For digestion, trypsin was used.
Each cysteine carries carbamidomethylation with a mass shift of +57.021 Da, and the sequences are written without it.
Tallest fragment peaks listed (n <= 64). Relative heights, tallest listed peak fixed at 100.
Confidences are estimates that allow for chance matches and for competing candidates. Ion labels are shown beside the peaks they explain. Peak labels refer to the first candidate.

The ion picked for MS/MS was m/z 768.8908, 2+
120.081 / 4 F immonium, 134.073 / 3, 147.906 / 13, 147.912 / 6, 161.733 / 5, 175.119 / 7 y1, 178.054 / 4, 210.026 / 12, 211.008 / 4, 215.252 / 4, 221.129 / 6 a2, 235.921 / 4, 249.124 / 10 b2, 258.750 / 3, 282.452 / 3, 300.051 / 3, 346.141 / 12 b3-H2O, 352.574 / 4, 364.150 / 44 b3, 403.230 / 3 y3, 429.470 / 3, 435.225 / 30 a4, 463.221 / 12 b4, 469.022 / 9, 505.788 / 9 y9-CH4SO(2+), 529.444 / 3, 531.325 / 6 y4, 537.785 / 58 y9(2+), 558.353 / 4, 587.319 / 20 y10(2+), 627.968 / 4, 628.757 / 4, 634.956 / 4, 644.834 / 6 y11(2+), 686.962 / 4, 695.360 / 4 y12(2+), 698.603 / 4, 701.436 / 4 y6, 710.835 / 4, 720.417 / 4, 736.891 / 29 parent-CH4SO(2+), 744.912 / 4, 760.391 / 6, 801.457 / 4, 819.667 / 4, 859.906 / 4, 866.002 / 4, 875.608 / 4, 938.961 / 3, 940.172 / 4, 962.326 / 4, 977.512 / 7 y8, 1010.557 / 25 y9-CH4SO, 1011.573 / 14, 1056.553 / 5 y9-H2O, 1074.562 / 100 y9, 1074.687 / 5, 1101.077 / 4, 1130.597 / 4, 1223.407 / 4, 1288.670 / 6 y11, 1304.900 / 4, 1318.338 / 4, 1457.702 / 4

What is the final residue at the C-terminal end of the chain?
Arginine, symbol R.

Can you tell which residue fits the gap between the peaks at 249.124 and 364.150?
The two peaks differ by 115.026; this matches aspartate (D), residue mass 115.027.

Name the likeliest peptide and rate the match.
FTDVPEM(ox)GIKVER (confident, 99%)

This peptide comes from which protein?
Myo-inositol-1-phosphate synthase family protein (cbdbA943, A0A916NZD4), residues 81 to 93.

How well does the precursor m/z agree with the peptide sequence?
By calculation the m/z is 768.8900, which means an error of +1.1 ppm.